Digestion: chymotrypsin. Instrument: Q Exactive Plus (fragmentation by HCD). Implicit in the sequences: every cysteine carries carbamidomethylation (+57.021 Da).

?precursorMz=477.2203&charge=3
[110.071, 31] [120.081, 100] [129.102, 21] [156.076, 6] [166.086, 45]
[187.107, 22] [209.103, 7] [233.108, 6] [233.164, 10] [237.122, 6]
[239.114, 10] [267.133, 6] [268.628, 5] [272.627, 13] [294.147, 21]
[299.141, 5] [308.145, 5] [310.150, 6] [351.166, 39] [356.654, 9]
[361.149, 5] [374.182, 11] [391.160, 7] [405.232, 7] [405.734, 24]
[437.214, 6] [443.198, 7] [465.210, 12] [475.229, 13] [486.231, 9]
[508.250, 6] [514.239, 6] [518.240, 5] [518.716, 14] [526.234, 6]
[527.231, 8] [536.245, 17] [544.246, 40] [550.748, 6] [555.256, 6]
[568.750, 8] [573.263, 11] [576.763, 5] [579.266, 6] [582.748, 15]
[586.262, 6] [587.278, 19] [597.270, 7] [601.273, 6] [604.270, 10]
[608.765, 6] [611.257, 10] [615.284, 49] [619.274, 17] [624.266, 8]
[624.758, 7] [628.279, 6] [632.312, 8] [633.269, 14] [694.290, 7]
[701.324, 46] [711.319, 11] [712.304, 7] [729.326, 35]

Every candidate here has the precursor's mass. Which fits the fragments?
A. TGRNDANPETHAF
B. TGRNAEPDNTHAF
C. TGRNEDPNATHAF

(A)
The b and y ions that match come to 13 for A, 5 for B and 5 for C.

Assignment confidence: 99%
Labelled peaks: 166.086 (y1), 237.122 (y2), 374.182 (y3), 475.229 (y4), 604.270 (y5), 701.324 (y6), 351.166 (y6^2), 544.246 (b5), 272.627 (b5^2), 615.284 (b6), 308.145 (b6^2), 729.326 (b7), 597.270 (b11^2), 586.262 (y5-H2O), 526.234 (b5-H2O), 299.141 (b6-H2O^2), 711.319 (b7-H2O), 712.304 (b7-NH3), 356.654 (b7-NH3^2), 209.103 (internal-HA), 239.114 (internal-TH), 310.150 (internal-THA), 443.198 (internal-GRND), 465.210 (internal-PETH), 536.245 (internal-PETHA), 110.071 (immonium H), 120.081 (immonium F)